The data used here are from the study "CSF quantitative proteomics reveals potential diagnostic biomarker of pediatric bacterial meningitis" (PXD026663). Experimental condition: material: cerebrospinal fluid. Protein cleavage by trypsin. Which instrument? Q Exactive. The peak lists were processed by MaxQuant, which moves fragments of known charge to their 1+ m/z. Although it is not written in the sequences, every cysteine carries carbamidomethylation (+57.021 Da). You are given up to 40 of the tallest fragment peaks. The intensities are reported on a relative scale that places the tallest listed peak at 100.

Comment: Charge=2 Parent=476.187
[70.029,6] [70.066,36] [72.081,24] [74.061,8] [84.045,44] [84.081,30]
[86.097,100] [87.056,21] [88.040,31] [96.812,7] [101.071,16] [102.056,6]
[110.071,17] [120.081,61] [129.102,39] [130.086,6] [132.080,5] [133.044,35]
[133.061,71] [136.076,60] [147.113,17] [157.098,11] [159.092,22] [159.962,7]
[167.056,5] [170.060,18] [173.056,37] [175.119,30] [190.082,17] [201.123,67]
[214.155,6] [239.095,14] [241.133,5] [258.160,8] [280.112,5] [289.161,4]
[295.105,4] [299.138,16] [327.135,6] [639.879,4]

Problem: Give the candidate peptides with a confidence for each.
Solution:
* YYCFQGN - 85%
* something unlisted - 15%

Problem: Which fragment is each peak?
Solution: y1 (133.061) | F immonium (120.081) | Y immonium (136.076) | Q-NH3 immonium (84.045) | y2-NH3 (173.056) | C(cam) immonium (133.044) | N immonium (87.056) | y2 (190.082) | Q immonium (101.071) | a2 (299.138) | b2 (327.135)